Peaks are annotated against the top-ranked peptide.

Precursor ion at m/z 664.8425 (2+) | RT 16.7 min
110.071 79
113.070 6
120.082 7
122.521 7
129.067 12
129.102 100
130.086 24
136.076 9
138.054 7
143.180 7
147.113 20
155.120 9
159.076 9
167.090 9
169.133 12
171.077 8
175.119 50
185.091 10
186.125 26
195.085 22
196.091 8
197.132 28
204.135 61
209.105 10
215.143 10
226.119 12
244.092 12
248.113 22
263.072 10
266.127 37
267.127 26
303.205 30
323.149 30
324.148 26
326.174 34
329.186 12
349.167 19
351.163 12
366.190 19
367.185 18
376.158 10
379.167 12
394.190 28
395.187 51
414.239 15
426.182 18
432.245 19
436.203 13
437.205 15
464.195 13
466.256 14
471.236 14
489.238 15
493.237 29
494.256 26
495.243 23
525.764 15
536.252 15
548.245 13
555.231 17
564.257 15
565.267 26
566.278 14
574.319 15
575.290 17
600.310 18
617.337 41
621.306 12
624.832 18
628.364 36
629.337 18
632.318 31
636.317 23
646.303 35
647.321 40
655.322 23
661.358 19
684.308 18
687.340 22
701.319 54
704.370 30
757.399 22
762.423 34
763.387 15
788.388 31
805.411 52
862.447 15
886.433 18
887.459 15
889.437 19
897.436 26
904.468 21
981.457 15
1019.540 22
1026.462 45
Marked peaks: {"147.113": "y1 +K", "204.135": "y2 +G", "303.205": "y3 +V", "432.245": "y4 +E", "628.364": "y6 +PV", "757.399": "y7 +E", "565.267": "y10++ +ENE", "329.186": "b3 +KAE", "701.319": "b6 +NEE", "351.163": "b6++", "897.436": "b8 +PV", "1026.462": "b9 +E", "129.102": "y1-H2O", "130.086": "y1-NH3", "186.125": "y2-H2O", "414.239": "y4-H2O", "555.231": "b5-NH3"}
Rank 1: KAENEEPVEVGK (very strong, 99%)
Elemental formula: C56H93N15O22 | Precursor mass error: +6.4 ppm | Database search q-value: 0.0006 | Precursor neutral mass: 1327.670 Da | Order not shown by the fragments: K1-A2, N4-E5, P7-V8

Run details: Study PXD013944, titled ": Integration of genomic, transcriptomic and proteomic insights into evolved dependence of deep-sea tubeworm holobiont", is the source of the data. Metaproteomic profiling of the symbiont-bearing trophosome of a methane-seep tubeworm, integrated with symbiont genome and holobiont transcriptome data, to study host-symbiont interdependence. Trophosome tissue from three individuals served as replicates; there are no experimental treatment groups. Recorded for this sample: organism: Paraescarpia echinospica with endosymbiont; material: trophosome; setting: deep-sea cold seep. Peptides were generated by digestion with trypsin. What were the spectra measured on? LTQ Orbitrap.